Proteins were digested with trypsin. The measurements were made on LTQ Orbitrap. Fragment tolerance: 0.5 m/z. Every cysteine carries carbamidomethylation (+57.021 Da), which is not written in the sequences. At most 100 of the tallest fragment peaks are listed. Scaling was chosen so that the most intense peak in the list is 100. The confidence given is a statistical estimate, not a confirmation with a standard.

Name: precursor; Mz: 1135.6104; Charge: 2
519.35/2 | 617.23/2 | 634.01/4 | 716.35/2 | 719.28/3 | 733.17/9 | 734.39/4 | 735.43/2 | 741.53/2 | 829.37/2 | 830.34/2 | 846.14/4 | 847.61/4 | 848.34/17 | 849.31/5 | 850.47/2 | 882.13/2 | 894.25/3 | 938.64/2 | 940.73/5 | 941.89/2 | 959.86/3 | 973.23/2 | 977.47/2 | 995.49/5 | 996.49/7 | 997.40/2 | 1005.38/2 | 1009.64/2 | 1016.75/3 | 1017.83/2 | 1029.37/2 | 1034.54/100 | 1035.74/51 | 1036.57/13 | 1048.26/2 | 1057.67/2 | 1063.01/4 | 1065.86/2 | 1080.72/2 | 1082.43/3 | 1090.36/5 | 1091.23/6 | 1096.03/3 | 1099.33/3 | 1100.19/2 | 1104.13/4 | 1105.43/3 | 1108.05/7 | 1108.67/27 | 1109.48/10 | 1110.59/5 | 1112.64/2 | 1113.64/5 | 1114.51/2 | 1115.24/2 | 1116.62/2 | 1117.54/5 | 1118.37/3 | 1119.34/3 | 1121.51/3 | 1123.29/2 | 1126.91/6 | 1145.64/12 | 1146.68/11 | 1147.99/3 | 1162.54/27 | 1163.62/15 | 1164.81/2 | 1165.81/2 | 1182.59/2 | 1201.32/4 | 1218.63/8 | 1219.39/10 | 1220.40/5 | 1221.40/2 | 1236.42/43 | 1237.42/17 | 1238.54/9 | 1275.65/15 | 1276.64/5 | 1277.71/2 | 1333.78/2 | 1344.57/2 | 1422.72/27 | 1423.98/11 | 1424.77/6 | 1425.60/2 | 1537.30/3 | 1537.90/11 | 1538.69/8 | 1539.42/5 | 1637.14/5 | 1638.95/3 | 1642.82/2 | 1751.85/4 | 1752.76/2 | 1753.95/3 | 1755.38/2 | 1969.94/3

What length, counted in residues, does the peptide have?
Peptide length = 20 residues.

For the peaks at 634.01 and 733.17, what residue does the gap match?
The two peaks differ by 99.16; this matches valine (V), residue mass 99.07.

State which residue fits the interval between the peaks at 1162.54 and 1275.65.
The spacing of 113.11 matches leucine or isoleucine (L/I), whose residue mass is 113.08.

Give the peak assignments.
634.01 b5
733.17 b6
848.34 b7
849.31 b7 isotope
1034.54 y10
1090.36 b9-H2O
1145.64 y11-NH3
1146.68 y11-NH3 isotope
1162.54 y11
1163.62 y11 isotope
1219.39 b10-NH3
1220.40 b10-NH3 isotope
1236.42 b10
1237.42 b10 isotope
1275.65 y12
1276.64 y12 isotope
1422.72 y13
1537.90 y14
1751.85 y16
1752.76 y16 isotope
1969.94 b17

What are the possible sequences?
{"TCEKDVDFIQPPVLLTLGPK": "99%"}

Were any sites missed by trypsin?
1 found, after K4.

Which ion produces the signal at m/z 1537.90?
The ion at m/z 1537.90 is y14, corresponding to the last 14 residues (DFIQPPVLLTLGPK), charge 1+.

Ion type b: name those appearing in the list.
b5, b6, b7, b10 and b17.